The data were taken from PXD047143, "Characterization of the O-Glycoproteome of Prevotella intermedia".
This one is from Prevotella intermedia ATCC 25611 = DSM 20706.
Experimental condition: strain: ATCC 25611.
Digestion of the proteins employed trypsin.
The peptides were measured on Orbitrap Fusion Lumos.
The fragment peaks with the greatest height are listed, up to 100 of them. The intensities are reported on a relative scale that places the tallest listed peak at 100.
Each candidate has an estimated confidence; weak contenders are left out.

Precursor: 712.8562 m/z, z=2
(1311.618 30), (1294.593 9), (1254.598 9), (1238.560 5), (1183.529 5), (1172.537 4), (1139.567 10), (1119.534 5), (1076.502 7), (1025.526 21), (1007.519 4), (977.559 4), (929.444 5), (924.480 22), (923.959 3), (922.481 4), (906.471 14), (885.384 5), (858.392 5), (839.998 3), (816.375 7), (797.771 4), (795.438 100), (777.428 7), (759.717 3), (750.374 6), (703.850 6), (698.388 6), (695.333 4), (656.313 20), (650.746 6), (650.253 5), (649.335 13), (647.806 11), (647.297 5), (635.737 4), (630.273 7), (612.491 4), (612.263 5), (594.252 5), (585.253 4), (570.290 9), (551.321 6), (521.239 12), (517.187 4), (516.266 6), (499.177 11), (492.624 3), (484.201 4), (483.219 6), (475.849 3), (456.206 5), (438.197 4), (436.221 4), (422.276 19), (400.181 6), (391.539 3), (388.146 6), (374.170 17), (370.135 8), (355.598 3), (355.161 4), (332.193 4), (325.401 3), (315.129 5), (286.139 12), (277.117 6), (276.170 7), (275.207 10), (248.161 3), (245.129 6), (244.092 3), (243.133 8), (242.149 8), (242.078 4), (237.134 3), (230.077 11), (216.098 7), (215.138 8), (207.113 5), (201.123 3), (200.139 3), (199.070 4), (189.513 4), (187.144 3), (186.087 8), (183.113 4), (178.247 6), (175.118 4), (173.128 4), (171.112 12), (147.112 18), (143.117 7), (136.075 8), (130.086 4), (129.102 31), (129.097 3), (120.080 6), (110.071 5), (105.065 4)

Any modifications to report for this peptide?
None.

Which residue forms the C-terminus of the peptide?
Lysine, symbol K.

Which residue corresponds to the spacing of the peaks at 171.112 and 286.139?
The difference is 115.027, which corresponds to aspartate (D), residue mass 115.027.

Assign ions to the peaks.
147.11 y1; 275.21 y2; 422.28 y3; 551.32 y4; 698.39 y5; 795.44 y6; 924.48 y7; 1025.53 y8; 1139.57 y9; 570.29 y9^2; 1254.60 y10; 1311.62 y11; 656.31 y11^2; 171.11 b2; 286.14 b3; 400.18 b4; 630.27 b6; 129.10 y1-H2O; 130.09 y1-NH3; 777.43 y6-H2O; 906.47 y7-H2O; 1007.52 y8-H2O; 1294.59 y11-NH3; 647.81 y11-NH3^2; 483.22 b5-H2O; 484.20 b5-NH3; 612.26 b6-H2O; 143.12 a2; 703.85 prec-H2O^2; 216.10 int NT; 230.08 int DN; 245.13 int PF; 276.17 int FK; 277.12 int FE; 374.17 int EPF; 388.15 int GDNT; 521.24 int PFEF; 649.34 int PFEFK; 120.08 imm F

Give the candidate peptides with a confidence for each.
IGDNTEPFEFKK [99%]

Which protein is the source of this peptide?
Lipocalin-like domain-containing protein (CUB97_07310, A0A2M8MA30), residues 393 to 404 (shared; other genes: 12).

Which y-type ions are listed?
y1, y2, y3, y4, y5, y6, y7, y8, y9, y10 and y11.